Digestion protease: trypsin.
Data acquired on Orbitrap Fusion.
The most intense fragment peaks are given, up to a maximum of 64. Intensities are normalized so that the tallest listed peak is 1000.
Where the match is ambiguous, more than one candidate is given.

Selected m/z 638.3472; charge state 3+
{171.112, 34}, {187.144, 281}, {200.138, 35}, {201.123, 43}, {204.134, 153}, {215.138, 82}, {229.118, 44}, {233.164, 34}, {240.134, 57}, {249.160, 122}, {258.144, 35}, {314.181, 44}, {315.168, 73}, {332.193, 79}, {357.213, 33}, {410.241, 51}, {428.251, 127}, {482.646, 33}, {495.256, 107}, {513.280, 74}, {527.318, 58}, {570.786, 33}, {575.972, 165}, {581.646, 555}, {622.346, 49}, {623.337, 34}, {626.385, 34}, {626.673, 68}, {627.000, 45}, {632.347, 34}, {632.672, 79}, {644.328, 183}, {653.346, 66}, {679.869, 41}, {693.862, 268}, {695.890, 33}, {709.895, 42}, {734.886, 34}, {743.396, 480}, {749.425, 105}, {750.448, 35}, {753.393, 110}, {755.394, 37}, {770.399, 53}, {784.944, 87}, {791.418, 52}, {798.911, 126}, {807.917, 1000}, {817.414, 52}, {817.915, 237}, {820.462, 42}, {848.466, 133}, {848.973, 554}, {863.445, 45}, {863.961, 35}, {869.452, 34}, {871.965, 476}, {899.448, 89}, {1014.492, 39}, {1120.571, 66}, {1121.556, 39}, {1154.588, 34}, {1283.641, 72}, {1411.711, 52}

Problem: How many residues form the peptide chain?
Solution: The peptide has 17 residues.

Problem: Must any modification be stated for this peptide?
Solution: No, none.

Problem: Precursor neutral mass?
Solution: 1912.020 Da, which is the difference m/z − 1.00728 multiplied by 3.

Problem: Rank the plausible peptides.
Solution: GIKEVVFDRGGFIYQGK (confidence 99%)

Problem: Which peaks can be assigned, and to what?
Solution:
- y2 +GK, 204.134
- y3 +Q, 332.193
- y4 +Y, 495.256
- y8, 869.452
- y9++ +R, 513.280
- y11++ +FD, 644.328
- y12++ +V, 693.862
- y13++ +V, 743.396
- y14++ +E, 807.917
- y15++ +K, 871.965
- y15+++, 581.646
- b2 +GI, 171.112
- b4 +KE, 428.251
- b5 +V, 527.318
- b6 +V, 626.385
- b12++, 653.346
- b13++ +I, 709.895
- b14++ +Y, 791.418
- y3-H2O, 314.181
- y3-NH3, 315.168
- y13-NH3++, 734.886
- y14-H2O++, 798.911
- y15-NH3++, 863.445
- b4-H2O, 410.241
- precursor-H2O+++, 632.347
- precursor-NH3+++, 632.672
- internal-EV-CO, 201.123
- internal-EV, 229.118
- internal-KE-H2O, 240.134
- internal-KE, 258.144
- internal-KEV, 357.213